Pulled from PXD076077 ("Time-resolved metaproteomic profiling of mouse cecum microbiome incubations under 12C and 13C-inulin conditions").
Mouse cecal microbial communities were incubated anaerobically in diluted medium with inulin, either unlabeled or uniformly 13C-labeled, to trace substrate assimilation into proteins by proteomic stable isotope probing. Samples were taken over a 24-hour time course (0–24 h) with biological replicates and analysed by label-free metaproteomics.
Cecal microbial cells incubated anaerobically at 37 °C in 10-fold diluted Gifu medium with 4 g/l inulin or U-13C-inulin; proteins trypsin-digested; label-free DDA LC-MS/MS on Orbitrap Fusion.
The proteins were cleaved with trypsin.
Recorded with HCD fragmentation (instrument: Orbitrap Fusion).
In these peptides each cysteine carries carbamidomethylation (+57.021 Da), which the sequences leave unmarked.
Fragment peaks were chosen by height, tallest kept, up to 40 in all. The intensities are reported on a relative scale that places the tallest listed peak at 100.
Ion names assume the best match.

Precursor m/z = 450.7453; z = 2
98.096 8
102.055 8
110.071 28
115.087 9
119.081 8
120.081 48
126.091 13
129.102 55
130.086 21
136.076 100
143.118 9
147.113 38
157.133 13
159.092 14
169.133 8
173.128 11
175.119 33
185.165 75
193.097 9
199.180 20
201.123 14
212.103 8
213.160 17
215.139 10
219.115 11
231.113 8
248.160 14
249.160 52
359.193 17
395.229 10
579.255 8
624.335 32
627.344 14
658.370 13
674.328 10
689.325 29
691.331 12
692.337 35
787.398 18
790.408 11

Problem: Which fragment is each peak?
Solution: 120.081 is imm. F, 129.102 is y1-H2O, 130.086 is y1-NH3, 136.076 is imm. Y, 147.113 is y1, 248.160 is y2, 249.160 is a2, 395.229 is y3, 624.335 is y6, 787.398 is y7

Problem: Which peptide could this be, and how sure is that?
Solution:
1) IYGTAFTK [99%]

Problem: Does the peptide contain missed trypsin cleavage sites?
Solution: Count: 0.

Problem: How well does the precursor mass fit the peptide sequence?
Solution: The calculated value is m/z 450.7449, and the resulting error is +0.9 ppm.

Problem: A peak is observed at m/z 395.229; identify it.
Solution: You are looking at y3 at m/z 395.229, which corresponds to the last 3 residues (FTK), charge 1+.